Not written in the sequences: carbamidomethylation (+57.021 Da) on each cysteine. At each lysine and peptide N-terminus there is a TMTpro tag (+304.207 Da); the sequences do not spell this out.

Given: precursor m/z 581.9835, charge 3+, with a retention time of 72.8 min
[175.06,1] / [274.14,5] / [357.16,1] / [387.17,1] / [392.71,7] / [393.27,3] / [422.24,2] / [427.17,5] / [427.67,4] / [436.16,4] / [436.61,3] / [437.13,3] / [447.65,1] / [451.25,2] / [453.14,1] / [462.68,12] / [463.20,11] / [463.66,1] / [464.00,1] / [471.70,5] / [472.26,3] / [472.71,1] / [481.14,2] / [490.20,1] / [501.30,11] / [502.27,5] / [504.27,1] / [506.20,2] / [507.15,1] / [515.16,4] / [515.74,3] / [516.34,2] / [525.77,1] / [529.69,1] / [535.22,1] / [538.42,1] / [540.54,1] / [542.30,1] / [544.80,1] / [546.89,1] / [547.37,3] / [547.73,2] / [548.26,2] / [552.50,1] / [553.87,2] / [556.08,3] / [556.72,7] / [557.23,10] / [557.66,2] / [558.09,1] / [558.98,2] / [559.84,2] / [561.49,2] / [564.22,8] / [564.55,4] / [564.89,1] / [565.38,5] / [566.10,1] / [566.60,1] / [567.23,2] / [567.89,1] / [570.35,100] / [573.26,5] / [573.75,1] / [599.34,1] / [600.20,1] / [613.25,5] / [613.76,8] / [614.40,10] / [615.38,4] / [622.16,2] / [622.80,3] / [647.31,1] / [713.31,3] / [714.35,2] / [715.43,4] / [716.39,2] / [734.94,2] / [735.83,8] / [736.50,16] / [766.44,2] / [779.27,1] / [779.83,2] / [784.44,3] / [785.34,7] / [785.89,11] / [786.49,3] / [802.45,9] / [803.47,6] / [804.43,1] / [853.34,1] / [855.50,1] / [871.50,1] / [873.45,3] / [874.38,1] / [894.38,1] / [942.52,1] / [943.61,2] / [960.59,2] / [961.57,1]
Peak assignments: 274.14 = y2 +VR; 501.30 = y4 +NL; 614.40 = y5 +L; 715.43 = y6 +T; 802.45 = y7 +S; 873.45 = y8 +A; 573.26 = y11++ +NAS; 436.16 = b1 +M; 713.31 = b3 +YN; 735.83 = b11++; 785.89 = b12++ +V; 766.44 = b4-H2O; 462.68 = b6-H2O++; 557.23 = b8-H2O++ or b8-NH3++; 613.76 = b9-H2O++ or b9-NH3++; 502.27 = y4 13C; 615.38 = y5 13C; 716.39 = y6 13C; 874.38 = y8 13C
Rank 1: MYNASASTLNLVR (99%)
Modifications: only the fixed ones | Theoretical neutral mass: 1742.9310 Da | Error: -1.3 ppm | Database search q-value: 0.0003 | Species: Streptomyces formicae | Neutral mass: 1742.929 Da | Order taken from the database: A4-S5, N10-L11

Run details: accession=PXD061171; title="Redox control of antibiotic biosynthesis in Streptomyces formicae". Sample origin: Streptomyces formicae. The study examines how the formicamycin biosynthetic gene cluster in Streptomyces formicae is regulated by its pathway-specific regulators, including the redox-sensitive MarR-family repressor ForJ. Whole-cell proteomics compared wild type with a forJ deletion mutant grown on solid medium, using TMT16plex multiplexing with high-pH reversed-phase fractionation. Experimental condition: material: whole-cell biomass; medium: SFM agar; time: 5 days growth. Proteolysis: trypsin. The instrument was Orbitrap Eclipse, and the fragmentation method was CID. The fragment scans are low resolution (about ±0.5 m/z).